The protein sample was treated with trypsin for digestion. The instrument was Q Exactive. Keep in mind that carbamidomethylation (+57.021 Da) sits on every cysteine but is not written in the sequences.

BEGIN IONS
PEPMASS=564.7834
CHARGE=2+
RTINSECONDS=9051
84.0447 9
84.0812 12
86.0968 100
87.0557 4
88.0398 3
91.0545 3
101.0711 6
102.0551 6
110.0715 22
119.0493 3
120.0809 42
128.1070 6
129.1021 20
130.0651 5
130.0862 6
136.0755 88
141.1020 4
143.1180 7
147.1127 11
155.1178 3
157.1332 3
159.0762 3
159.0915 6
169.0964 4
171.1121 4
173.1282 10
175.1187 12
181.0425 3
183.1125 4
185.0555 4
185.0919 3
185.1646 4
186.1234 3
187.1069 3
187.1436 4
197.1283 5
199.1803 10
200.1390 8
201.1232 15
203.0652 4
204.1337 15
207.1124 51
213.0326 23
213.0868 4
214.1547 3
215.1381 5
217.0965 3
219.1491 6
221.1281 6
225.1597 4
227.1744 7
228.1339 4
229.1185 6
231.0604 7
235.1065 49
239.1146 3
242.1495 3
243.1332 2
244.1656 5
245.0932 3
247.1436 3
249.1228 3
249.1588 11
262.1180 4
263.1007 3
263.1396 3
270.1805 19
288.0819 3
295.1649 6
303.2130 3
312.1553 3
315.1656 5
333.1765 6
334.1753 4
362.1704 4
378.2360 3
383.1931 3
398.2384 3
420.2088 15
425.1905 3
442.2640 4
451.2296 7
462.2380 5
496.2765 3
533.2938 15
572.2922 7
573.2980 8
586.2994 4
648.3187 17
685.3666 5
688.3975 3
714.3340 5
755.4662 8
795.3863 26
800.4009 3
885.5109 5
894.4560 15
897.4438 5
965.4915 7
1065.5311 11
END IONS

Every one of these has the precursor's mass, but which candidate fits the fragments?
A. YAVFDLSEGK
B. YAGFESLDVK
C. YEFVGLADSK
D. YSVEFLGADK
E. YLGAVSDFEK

Which one? A, YAVFDLSEGK. Matched ions (b and y): 11 for A, 4 for B, 4 for C, 3 for D and 4 for E.

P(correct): 99%
Peak annotations: 86.0968 -> imm. L/I, 136.0755 -> imm. Y, 207.1124 -> a2, 235.1065 -> b2, 120.0809 -> imm. F, 795.3863 -> y7, 129.1021 -> y1-H2O, 648.3187 -> y6, 420.2088 -> y4, 201.1232 -> int. LS, 204.1337 -> y2, 894.4560 -> y8, 533.2938 -> y5, 84.0812 -> imm. K-NH3, 147.1127 -> y1, 173.1282 -> int. LS-CO, 84.0447 -> imm. E-H2O, 143.1180 -> int. AV-CO, 965.4915 -> y9, 130.0862 -> y1-NH3, 102.0551 -> imm. E, 229.1185 -> int. DL, 219.1491 -> int. VF-CO, 333.1765 -> y3, 315.1656 -> y3-H2O, 362.1704 -> int. VFD, 183.1125 -> int. LS-H2O, 171.1121 -> int. AV, 334.1753 -> b3, 186.1234 -> y2-H2O, 217.0965 -> b2-H2O, 88.0398 -> imm. D, 247.1436 -> int. VF, 187.1069 -> y2-NH3, 263.1007 -> int. FD